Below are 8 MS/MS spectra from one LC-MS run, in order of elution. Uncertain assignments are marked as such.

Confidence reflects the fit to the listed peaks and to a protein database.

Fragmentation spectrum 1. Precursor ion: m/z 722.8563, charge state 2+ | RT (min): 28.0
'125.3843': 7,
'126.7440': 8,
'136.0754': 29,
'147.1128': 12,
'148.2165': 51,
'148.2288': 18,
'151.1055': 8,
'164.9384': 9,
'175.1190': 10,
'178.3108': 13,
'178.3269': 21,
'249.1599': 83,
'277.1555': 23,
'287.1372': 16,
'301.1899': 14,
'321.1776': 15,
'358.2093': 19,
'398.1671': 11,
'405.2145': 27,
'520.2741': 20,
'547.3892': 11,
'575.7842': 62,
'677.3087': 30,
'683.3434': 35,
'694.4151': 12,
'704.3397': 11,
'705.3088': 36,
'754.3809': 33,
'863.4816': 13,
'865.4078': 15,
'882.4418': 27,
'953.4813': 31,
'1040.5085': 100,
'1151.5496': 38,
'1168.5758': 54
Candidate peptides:
  YIQSAQAYAQSSK	99%
Peak annotations:
136.0754 → Y immonium
147.1128 → y1
249.1599 → a2
277.1555 → b2
287.1372 → QSA internal
321.1776 → y3
405.2145 → b3
520.2741 → y5
575.7842 → y11-H2O++
683.3434 → y6
754.3809 → y7
865.4078 → y8-NH3
882.4418 → y8
953.4813 → y9
1040.5085 → y10
1151.5496 → y11-NH3
1168.5758 → y11

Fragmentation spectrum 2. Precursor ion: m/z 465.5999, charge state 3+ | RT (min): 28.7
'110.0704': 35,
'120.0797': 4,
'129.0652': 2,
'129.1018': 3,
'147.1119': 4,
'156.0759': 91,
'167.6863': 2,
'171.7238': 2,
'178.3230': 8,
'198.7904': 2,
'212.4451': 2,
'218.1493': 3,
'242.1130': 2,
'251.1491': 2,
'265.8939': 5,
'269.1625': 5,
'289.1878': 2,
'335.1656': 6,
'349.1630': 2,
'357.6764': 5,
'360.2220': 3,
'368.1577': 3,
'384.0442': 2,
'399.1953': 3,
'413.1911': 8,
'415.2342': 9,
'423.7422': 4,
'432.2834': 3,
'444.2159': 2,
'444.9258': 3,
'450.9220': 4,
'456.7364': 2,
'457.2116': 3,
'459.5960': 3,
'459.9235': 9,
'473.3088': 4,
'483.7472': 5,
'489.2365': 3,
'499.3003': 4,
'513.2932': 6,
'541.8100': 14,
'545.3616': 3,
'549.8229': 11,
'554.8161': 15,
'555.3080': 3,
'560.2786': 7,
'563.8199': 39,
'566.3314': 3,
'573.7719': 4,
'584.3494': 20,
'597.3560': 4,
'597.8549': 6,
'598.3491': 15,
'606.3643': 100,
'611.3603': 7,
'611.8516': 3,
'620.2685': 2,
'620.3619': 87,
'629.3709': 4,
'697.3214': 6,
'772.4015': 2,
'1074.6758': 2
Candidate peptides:
  RSGTSALRPVTIH	99%
Peak annotations:
110.0704 → H immonium
156.0759 → y1
251.1491 → y2-H2O
269.1625 → y2
415.2342 → b8++
459.5960 → precursor-H2O+++
459.9235 → precursor-NH3+++
489.2365 → b5
513.2932 → b10++
554.8161 → b11-H2O++
555.3080 → b11-NH3++
560.2786 → b6
563.8199 → b11++
566.3314 → y5
611.3603 → b12-H2O++
611.8516 → b12-NH3++
620.3619 → b12++

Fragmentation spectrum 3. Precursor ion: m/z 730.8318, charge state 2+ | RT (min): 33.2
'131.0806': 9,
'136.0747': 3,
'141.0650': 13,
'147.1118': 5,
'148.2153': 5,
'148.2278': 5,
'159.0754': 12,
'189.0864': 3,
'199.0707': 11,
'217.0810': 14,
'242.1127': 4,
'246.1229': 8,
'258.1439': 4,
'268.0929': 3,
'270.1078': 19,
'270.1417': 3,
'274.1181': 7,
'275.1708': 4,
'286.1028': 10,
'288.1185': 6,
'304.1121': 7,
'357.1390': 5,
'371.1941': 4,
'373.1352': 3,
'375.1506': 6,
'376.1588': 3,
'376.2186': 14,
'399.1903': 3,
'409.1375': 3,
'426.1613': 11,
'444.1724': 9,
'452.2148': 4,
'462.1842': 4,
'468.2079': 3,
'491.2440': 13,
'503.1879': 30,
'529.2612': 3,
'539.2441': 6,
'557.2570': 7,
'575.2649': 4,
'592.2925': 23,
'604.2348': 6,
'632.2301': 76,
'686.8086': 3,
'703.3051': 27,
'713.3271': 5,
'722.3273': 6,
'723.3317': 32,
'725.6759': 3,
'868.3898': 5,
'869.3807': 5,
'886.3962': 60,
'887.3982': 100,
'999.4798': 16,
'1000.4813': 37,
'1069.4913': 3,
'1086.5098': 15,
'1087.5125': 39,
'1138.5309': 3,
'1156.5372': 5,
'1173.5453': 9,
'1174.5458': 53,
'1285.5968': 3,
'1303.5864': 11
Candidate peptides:
  ASESSIYMTDTQK	99%
Peak annotations:
131.0806 → a2
136.0747 → Y immonium
141.0650 → b2-H2O
147.1118 → y1
159.0754 → b2
258.1439 → y2-NH3
270.1078 → b3-H2O
275.1708 → y2
286.1028 → SES-H2O internal
288.1185 → b3
304.1121 → SES internal
357.1390 → b4-H2O
375.1506 → b4
376.2186 → y3
444.1724 → b5-H2O
462.1842 → b5
491.2440 → y4
557.2570 → b6-H2O
575.2649 → b6
592.2925 → y5
723.3317 → y6
868.3898 → y7-H2O
886.3962 → y7
999.4798 → y8
1069.4913 → y9-NH3
1086.5098 → y9
1173.5453 → y10

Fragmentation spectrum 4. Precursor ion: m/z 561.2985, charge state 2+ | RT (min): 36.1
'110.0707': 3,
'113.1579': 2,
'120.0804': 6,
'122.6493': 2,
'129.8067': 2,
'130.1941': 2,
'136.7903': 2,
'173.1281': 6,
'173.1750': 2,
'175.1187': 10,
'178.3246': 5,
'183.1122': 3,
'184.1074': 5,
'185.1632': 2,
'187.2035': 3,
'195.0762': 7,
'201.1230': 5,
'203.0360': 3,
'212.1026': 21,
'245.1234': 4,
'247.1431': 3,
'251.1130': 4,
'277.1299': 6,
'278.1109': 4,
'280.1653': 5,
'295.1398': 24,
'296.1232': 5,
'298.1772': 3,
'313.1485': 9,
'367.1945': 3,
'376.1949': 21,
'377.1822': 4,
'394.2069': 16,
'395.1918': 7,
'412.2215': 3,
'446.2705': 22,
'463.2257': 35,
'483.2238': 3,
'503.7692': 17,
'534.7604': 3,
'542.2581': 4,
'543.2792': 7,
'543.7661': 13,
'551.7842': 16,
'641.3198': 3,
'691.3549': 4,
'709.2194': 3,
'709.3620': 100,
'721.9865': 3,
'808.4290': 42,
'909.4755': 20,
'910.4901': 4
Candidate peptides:
  NPTVFVSGGSR at M+1	90%
Peak annotations:
120.0804 → F immonium
173.1281 → TV-CO internal
175.1187 → y1
183.1122 → TV-H2O internal
184.1074 → a2
195.0762 → b2-NH3
201.1230 → TV internal
212.1026 → b2
245.1234 → y2-NH3
247.1431 → VF internal
280.1653 → PTV-H2O internal
295.1398 → b3-H2O
296.1232 → b3-NH3
298.1772 → PTV internal
313.1485 → b3
376.1949 → y4
394.2069 → b4-H2O
395.1918 → b4-NH3
412.2215 → b4
463.2257 → y5
503.7692 → y10++
542.2581 → b5-NH3
551.7842 → precursor-H2O++
691.3549 → y7-H2O
709.3620 → y7
808.4290 → y8
909.4755 → y9

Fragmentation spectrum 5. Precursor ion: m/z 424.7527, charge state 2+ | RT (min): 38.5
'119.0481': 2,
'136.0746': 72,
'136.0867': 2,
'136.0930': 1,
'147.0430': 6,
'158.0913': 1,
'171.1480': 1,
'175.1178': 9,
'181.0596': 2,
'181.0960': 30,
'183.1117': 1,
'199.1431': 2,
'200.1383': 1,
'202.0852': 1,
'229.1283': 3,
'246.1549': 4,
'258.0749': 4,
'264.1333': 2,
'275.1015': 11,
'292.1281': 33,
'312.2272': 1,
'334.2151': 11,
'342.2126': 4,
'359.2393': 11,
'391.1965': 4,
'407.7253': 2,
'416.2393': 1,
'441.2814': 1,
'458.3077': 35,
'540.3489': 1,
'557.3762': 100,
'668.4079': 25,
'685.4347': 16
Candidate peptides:
  YQVLVAR	65%
  QYVLVAR	10%
  another sequence or form	25%
Two adjacent residues could be the other way round.
Peak annotations, assuming the first:
136.0746 → Y immonium
158.0913 → y1-NH3
175.1178 → y1
229.1283 → y2-NH3
246.1549 → y2
264.1333 → a2
275.1015 → b2-NH3
292.1281 → b2
312.2272 → VLV internal
391.1965 → b3
416.2393 → precursor-NH3++
441.2814 → y4-NH3
458.3077 → y4
540.3489 → y5-NH3
557.3762 → y5
668.4079 → y6-NH3
685.4347 → y6

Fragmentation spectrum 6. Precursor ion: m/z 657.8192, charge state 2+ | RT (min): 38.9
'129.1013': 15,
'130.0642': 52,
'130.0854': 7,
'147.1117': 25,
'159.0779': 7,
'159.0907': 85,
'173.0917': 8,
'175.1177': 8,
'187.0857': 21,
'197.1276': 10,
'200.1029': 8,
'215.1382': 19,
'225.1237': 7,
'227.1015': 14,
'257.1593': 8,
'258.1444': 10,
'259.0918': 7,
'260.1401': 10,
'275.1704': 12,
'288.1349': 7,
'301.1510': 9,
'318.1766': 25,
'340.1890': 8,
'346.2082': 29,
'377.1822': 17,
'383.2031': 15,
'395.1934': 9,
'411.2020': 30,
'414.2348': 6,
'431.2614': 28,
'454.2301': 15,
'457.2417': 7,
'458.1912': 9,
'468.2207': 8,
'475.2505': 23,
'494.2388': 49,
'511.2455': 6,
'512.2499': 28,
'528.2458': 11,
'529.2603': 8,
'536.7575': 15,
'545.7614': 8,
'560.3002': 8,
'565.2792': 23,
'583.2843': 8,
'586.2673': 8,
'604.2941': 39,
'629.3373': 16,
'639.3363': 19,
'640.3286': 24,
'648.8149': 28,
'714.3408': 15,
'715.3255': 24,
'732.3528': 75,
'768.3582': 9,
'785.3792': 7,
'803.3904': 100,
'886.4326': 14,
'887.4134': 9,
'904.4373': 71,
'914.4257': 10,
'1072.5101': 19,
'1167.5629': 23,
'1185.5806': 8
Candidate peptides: no peptide assigned

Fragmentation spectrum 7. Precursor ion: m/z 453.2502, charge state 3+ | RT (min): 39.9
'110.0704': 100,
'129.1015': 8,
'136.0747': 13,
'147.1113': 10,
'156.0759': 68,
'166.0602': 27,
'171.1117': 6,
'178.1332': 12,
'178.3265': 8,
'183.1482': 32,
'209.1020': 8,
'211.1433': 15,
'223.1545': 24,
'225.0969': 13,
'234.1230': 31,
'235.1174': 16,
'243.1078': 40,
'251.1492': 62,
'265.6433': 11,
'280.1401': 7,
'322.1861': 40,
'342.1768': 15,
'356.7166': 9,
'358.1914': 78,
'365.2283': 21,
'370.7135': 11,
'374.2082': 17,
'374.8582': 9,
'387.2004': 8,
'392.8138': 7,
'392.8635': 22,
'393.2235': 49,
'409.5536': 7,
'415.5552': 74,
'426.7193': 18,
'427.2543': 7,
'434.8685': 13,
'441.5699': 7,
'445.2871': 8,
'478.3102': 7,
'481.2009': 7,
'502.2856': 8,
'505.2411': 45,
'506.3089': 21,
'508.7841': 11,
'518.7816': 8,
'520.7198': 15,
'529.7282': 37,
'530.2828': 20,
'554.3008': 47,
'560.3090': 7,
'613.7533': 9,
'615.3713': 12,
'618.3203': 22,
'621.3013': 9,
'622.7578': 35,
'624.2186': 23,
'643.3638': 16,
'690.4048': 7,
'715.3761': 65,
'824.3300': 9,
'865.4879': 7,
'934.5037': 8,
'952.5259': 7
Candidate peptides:
  LHAALHPLYVSH	99%
Peak annotations:
110.0704 → H immonium
136.0747 → Y immonium
156.0759 → y1
183.1482 → PL-CO internal
209.1020 → HA internal
211.1433 → PL internal
223.1545 → a2
225.0969 → y2-H2O
235.1174 → HP internal
243.1078 → y2
251.1492 → b2
280.1401 → HAA internal
322.1861 → b3
342.1768 → y3
358.1914 → y6++
365.2283 → a4
370.7135 → b7++
374.2082 → PLY internal
393.2235 → b4
415.5552 → y11+++
426.7193 → y7++
427.2543 → b8++
478.3102 → a5
505.2411 → y4
506.3089 → b5
508.7841 → b9++
518.7816 → y9++
554.3008 → y10++
560.3090 → PLYVS internal
615.3713 → a6
618.3203 → y5
643.3638 → b6
715.3761 → y6

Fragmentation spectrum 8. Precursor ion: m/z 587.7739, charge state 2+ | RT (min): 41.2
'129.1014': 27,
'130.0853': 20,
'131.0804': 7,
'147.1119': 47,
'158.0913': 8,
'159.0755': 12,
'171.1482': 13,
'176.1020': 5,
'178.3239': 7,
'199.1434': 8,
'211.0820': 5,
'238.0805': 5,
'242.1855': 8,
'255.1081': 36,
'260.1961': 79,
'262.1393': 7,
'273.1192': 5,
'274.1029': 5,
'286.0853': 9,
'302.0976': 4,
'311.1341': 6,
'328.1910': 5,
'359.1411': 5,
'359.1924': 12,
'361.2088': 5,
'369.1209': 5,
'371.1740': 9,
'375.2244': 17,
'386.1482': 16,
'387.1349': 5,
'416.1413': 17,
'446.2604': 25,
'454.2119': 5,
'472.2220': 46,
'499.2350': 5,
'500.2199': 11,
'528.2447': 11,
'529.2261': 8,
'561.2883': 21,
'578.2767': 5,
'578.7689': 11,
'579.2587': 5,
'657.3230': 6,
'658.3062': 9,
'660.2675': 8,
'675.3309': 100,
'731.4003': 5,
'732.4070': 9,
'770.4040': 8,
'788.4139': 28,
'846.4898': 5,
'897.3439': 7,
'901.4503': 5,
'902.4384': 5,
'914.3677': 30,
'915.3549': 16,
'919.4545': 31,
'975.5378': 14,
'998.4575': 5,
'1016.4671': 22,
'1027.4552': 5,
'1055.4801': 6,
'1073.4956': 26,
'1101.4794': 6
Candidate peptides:
  TGN[Ammonia-loss]MLNDADIK	70%
  another sequence or form	30%
Peak annotations:
129.1014 → y1-H2O
130.0853 → y1-NH3
131.0804 → a2
147.1119 → y1
159.0755 → b2
238.0805 → b3-H2O
242.1855 → y2-H2O
260.1961 → y2
286.0853 → GN[Ammonia-loss]M internal
302.0976 → DAD internal
359.1411 → a4
369.1209 → b4-H2O
375.2244 → y3
387.1349 → b4
416.1413 → NDAD internal
446.2604 → y4
472.2220 → a5
500.2199 → b5
528.2447 → y10-H2O++
561.2883 → y5
578.7689 → precursor-H2O++
579.2587 → precursor-NH3++
657.3230 → y6-H2O
658.3062 → y6-NH3
675.3309 → y6
770.4040 → y7-H2O
788.4139 → y7
897.3439 → b9-H2O
901.4503 → y8-H2O
902.4384 → y8-NH3
915.3549 → b9
919.4545 → y8
998.4575 → y9-H2O
1016.4671 → y9
1055.4801 → y10-H2O
1073.4956 → y10

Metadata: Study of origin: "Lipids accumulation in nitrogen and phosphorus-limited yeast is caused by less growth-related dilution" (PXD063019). The study covers Yarrowia lipolytica and Rhodotorula toruloides. Sample conditions: strain: IFO0880; material: cells; method: label-free data-dependent acquisition, Orbitrap Fusion Lumos. The protease used was trypsin. Tandem mass spectra were obtained by HCD.